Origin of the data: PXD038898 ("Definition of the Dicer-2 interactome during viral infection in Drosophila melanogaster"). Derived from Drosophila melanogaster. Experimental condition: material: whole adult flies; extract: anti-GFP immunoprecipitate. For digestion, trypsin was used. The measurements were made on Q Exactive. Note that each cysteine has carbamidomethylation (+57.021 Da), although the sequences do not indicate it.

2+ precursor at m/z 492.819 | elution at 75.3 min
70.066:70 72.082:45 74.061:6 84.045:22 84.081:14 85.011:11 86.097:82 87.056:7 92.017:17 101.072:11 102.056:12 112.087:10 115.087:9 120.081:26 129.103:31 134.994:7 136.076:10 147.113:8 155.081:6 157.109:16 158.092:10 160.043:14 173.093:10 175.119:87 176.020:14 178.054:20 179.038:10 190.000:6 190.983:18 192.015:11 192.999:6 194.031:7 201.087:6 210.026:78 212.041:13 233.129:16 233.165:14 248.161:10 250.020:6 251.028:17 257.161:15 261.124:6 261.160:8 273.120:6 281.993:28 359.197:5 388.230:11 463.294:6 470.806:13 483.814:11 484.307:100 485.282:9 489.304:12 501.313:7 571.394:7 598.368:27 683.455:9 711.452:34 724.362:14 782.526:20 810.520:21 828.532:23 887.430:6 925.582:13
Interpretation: RGTVALLVR
Conf.: 99%
Close rivals: none
Chemical formula: C43H81N15O11
Theoretical neutral mass: 983.6240 Da
Bonds covered: 6 of 8
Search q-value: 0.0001
Source protein: H/ACA ribonucleoprotein complex subunit 2 (NHP2, Q9V3U2)
Ion assignments: 72.082 -> imm V, 74.061 -> imm T, 86.097 -> imm L/I, 112.087 -> imm R-NH3, 157.109 -> y1-H2O, 158.092 -> y1-NH3, 175.119 -> y1, 257.161 -> y2-NH3, 483.814 -> precursor-H2O++, 484.307 -> precursor-NH3++, 485.282 -> b5, 571.394 -> y5, 598.368 -> b6, 683.455 -> a7, 711.452 -> b7, 782.526 -> a8, 810.520 -> b8, 828.532 -> y8